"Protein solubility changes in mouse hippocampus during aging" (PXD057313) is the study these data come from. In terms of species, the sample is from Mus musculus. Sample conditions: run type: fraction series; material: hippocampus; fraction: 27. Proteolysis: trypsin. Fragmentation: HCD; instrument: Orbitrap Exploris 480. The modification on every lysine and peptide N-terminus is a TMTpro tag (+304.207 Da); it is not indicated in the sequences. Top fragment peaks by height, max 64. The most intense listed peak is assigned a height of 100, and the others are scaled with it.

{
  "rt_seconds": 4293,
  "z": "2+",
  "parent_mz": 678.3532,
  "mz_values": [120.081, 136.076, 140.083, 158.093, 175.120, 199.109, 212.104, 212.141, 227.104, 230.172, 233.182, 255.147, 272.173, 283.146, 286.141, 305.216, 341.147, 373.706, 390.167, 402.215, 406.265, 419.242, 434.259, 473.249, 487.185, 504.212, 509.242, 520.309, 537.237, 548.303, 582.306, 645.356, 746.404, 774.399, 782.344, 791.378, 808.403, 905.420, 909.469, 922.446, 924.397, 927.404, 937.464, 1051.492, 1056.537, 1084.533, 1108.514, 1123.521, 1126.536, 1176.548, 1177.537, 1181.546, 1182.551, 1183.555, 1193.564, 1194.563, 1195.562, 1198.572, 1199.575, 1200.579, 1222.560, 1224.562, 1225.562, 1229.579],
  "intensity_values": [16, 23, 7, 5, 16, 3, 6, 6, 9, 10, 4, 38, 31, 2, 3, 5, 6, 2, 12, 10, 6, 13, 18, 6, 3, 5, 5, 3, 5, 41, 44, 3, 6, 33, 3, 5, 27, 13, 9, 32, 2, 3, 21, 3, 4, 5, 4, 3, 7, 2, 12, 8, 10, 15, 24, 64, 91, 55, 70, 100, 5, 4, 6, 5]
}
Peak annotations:
- y1, 175.120
- y2, 272.173
- y3, 419.242
- y4, 582.306
- y6, 808.403
- y7, 922.446
- b1, 434.259
- b2, 548.303
- b3, 645.356
- b4, 774.399
- b5, 937.464
- b6, 1084.533
- y1-17, 158.093
- y2-17, 255.147
- y3-17, 402.215
- y4-17^2+, 283.146
- y6-17, 791.378
- y7-17, 905.420
- a1, 406.265
- a2, 520.309
- a4, 746.404
- a5, 909.469
- a6, 1056.537
- int NPE, 341.147
- int PEY, 390.167
- int NPEY, 504.212
- int PEYF, 537.237
- Imm-F, 120.081
- Imm-Y, 136.076
- whole tag, 305.216
Peptide call: ENPEYFPR - 99%
Modifications: only the fixed ones; Monoisotopic mass: 1354.6842 Da; Intensity explained: 45%; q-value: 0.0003; Source protein: Mitochondrial dynamics protein MID51 (Mief1, Q8BGV8); Protein positions: 236-243; Order taken from the database: none